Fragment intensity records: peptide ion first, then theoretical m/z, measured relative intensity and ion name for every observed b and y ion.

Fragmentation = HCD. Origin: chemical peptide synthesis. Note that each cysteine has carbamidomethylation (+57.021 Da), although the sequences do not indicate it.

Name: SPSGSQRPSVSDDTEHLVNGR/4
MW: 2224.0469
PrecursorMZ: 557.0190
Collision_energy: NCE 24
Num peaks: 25
175.119 1 y1
185.092 19 b2
272.124 4 b3
346.183 1 y3
348.201 9 y6++
350.672 1 b7++
445.252 10 y4
463.246 8 y8++
520.760 3 y9++
535.765 43 b11++
558.336 7 y5
561.280 1 y15+++
594.275 2 b17+++
603.966 6 y16+++
621.789 2 y11++
632.977 12 y17+++
650.792 3 b13++
651.984 32 y18+++
680.995 100 y19+++
684.319 2 b20+++
695.395 4 y6
713.346 10 y20+++
714.839 1 y13++
763.366 4 y14++
765.837 1 b15++

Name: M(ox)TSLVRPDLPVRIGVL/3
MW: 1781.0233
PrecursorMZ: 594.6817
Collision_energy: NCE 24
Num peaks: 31
132.102 13 y1
231.170 6 y2
249.090 47 b2
336.122 4 b3
352.692 4 b6++
377.253 33 y7++
401.218 1 b7++
401.276 1 y4
433.795 1 y8++
449.206 2 b4
458.731 5 b8++
515.273 8 b9++
539.835 2 y10++
548.275 2 b5
557.377 2 y5
563.800 1 b10++
617.885 17 y11++
656.445 3 y6
667.419 31 y12++
691.385 1 b12++
704.376 1 b6
723.961 30 y13++
753.498 17 y7
767.477 100 y14++
776.437 1 b14++
818.001 20 y15++
825.972 5 b15++
866.582 4 y8
916.456 1 b8
1029.540 2 b9
1078.662 2 y10

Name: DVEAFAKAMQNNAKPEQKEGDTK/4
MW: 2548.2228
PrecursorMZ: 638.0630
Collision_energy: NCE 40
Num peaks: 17
147.113 59 y1
215.103 83 b2
248.160 98 y2
344.145 35 b3
363.187 6 y3
415.182 13 b4
420.209 25 y4
516.254 21 y9++
549.251 32 y5
580.301 6 y10++
677.346 29 y6
729.863 6 y13++
805.405 15 y7
859.412 13 y15++
894.931 18 y16++
1031.500 100 y9
1159.595 8 y10

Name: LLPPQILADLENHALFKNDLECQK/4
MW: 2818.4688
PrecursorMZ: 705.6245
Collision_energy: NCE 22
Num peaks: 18
147.113 3 y1
227.175 6 b2
324.228 33 b3
453.703 3 y7++
549.340 3 b5
564.245 2 y4
620.309 5 y15+++
662.424 6 b6
682.330 7 y17+++
683.345 4 y11++
720.025 6 y18+++
757.719 2 y19+++
819.964 2 b15++
832.757 100 y21+++
906.399 3 y7
987.473 6 y16++
1022.991 8 y17++
1079.533 4 y18++

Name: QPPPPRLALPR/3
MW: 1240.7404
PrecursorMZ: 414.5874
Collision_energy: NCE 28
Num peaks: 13
175.119 3 y1
226.119 1 b2
272.172 1 y2
285.192 1 y5++
363.243 1 y6++
385.256 1 y3
411.769 7 y7++
456.293 1 y4
460.295 54 y8++
508.822 100 y9++
557.348 1 y10++
569.377 2 y5
822.531 1 y7

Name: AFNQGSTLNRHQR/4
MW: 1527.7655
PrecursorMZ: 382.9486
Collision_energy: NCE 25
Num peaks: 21
175.119 5 y1
219.113 19 b2
275.160 1 y6+++
298.672 1 y4++
303.178 3 y2
308.842 5 y7+++
333.156 5 b3
337.853 4 y8+++
355.694 22 y5++
356.860 1 y9+++
399.546 4 y10+++
412.236 37 y6++
437.561 6 y11+++
440.236 4 y3
461.214 4 b4
462.760 70 y7++
486.583 4 y12+++
506.276 48 y8++
534.786 100 y9++
598.816 27 y10++
655.837 10 y11++

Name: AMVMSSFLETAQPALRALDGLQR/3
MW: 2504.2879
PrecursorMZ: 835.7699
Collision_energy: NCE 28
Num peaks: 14
203.085 52 b2
302.153 42 b3
473.283 31 y4
605.357 12 y11++
669.386 12 y12++
704.905 17 y13++
755.428 39 y14++
819.950 63 y15++
876.492 84 y16++
950.026 46 y17++
993.542 58 y18++
1037.058 100 y19++
1102.578 63 y20++
1152.112 35 y21++

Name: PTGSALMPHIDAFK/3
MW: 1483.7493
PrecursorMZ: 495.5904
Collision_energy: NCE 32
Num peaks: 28
147.113 16 y1
199.108 13 b2
256.129 3 b3
294.181 6 y2
343.161 4 b4
365.218 9 y3
365.698 15 y6++
414.224 27 y7++
446.721 6 b9++
479.744 4 y8++
480.245 17 y4
503.263 1 b10++
527.282 16 b6
536.286 1 y9++
560.776 7 b11++
571.805 2 y10++
593.329 19 y5
596.295 3 b12++
615.321 3 y11++
643.832 4 y12++
658.323 5 b7
694.356 6 y13++
730.388 20 y6
755.376 1 b8
827.441 100 y7
958.482 23 y8
1071.566 11 y9
1229.635 1 y11

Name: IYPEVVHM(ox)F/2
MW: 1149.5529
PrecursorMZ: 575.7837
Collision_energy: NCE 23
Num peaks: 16
166.086 1 y1
277.155 17 b2
313.122 1 y2
374.207 1 b3
437.710 100 y7++
450.181 2 y3
503.250 1 b4
519.242 7 y8++
549.249 1 y4
602.318 1 b5
648.317 2 y5
701.387 1 b6
777.360 2 y6
838.446 1 b7
874.413 48 y7
1037.476 1 y8

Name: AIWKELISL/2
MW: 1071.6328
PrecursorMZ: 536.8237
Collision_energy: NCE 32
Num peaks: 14
132.102 48 y1
185.128 17 b2
219.134 100 y2
332.218 3 y3
371.218 7 b6++
444.763 1 y7++
499.303 4 b4
574.345 1 y5
628.345 24 b5
702.440 11 y6
741.429 55 b6
854.513 20 b7
888.519 32 y7
941.545 5 b8